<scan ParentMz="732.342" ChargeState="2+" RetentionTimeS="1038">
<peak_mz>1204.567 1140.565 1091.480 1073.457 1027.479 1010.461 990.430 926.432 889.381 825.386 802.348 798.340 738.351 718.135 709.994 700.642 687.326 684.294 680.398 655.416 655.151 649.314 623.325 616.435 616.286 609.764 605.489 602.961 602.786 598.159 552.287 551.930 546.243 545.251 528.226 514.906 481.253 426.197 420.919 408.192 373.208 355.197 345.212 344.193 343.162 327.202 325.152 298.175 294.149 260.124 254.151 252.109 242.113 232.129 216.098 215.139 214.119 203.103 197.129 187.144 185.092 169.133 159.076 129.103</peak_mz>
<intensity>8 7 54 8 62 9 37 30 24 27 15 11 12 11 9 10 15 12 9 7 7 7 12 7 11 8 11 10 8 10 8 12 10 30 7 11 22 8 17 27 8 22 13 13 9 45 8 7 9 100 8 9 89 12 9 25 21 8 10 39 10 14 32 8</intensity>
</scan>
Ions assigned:
- y2+ +M[Oxidation]K, 294.149
- y3+ +N, 408.192
- y4+ +H, 545.251
- y5+ +A, 616.286
- y6+ +A, 687.326
- y7+ +D, 802.348
- y8+ +S, 889.381
- y9+ +T, 990.430
- y10+ +T, 1091.480
- y10++, 546.243
- y11+ +I, 1204.567
- y11++, 602.786
- b2+ +TG, 159.076
- b3+ +T, 260.124
- b4+ +I, 373.208
- y1-H2O+, 129.103
- y3-CH4SO+, 344.193
- y4-CH4SO+, 481.253
- y4-NH3+, 528.226
- y5-CH4SO+, 552.287
- y6-CH4SO+, 623.325
- y7-CH4SO+, 738.351
- y8-CH4SO+, 825.386
- y9-CH4SO+, 926.432
- y10-CH4SO+, 1027.479
- y11-CH4SO+, 1140.565
- b3-H2O+, 242.113
- b4-H2O+, 355.197
- a3+, 232.129
- a4+, 345.212
- internal TT-H2O, 185.092
- internal TI-CO, 187.144
- internal TI-H2O, 197.129
- internal TT, 203.103
- internal TI, 215.139
- internal HN, 252.109
Proposed sequence: TGTITTSDAAHNM[Oxidation]K (confidence 99%)
Formula: C58H98N18O24S; Theoretical neutral mass: 1462.6722 Da; Matched intensity: 73%; Cleavages seen: 11 of 13; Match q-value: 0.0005; Protein: Elongation factor 2 (PTSG_10759, F2UQA6); Residues: 464-477; Neutral mass: 1462.669 Da; Residues whose order the peaks leave open: T1-G2, M13-K14

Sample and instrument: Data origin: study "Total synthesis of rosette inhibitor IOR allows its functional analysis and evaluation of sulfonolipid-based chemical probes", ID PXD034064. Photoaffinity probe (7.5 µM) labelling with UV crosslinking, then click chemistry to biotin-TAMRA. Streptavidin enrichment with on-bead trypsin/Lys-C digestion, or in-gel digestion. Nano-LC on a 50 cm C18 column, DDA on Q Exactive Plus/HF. Protein digestion was performed with trypsin.